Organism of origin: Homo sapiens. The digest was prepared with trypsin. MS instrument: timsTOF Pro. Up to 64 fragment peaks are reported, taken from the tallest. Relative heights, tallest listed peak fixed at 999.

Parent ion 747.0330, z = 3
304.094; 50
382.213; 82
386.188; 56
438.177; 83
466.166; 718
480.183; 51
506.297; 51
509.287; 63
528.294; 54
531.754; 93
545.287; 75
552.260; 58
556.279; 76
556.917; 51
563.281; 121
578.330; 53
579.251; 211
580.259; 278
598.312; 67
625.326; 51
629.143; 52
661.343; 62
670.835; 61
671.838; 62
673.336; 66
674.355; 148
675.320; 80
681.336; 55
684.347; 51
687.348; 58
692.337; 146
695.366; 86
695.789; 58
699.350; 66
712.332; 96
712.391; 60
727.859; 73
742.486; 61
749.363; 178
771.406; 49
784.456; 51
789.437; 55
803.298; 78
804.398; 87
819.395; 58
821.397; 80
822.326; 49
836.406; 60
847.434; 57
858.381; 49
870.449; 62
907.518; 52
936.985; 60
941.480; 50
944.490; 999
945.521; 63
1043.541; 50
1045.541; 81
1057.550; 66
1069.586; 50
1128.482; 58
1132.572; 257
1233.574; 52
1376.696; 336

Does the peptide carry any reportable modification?
Yes, the following: acetylation on the N-terminus, oxidation on M1 and propionamide on C16.

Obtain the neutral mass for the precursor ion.
2238.077 Da, where the mass equals 3 times (m/z − 1.00728).

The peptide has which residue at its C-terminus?
Lysine, K.

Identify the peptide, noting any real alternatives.
[Acetyl]-M[Oxidation]EFLLGNPFSTPVGQC[Propionamide]LEK
Confidence: 99%
Not ruled out: none in contention

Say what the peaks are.
382.213 int(LGNP)
438.177 a3
466.166 b3
579.251 b4
673.336 y5-H2O
692.337 b5
749.363 b6
847.434 y7
944.490 y8
1045.541 y9
1132.572 y10
1376.696 y12